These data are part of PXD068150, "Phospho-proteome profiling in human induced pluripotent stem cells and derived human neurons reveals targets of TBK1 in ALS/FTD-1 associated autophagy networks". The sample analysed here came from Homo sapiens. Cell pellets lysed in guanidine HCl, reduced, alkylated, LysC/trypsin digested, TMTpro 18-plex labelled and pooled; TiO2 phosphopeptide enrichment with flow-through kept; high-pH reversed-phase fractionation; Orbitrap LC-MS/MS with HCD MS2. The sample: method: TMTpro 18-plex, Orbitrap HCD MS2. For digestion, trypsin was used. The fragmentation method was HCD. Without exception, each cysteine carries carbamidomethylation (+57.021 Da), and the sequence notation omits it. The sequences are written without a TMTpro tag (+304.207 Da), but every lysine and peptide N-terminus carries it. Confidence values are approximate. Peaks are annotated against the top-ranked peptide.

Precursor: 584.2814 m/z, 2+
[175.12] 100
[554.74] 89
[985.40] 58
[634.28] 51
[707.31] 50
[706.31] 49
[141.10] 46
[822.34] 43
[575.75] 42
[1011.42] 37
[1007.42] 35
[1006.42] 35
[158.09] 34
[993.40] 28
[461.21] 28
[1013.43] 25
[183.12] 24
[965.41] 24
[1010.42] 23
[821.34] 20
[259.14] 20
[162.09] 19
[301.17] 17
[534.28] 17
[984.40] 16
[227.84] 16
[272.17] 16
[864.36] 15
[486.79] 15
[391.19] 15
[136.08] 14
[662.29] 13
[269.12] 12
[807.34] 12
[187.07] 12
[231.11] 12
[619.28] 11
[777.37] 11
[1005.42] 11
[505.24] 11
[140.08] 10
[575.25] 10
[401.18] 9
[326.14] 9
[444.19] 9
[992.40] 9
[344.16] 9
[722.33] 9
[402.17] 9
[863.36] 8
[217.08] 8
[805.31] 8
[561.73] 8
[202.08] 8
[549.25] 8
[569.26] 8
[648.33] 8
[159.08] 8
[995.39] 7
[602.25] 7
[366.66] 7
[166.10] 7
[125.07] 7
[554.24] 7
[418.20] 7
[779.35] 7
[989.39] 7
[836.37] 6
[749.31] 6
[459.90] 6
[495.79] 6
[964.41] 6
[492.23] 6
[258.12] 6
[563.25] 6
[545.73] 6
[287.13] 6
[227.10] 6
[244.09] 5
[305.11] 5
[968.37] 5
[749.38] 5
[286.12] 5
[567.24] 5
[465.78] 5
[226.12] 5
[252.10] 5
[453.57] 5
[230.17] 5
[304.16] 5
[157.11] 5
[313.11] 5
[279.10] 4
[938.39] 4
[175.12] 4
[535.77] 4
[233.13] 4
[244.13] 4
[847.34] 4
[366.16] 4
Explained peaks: {"175.12": "y_1", "634.28": "y_6", "158.09": "y_1-NH3", "534.28": "b_3", "391.19": "y_3", "777.37": "b_6", "648.33": "b_5", "287.13": "y_2-NH3", "749.38": "a_6", "304.16": "y_2", "157.11": "y_1-H2O"}
Candidate: GGDGGESER
Match probability: 99%
Next best: none
Molecular formula: C39[13C]7H75N13[15N]2O20 | Calculated monoisotopic mass: 1166.5488 Da | Error: -0.5 ppm | Bond coverage: 5 of 8 | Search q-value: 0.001 | Precursor neutral mass: 1166.548 Da | Order taken from the database: G1-D3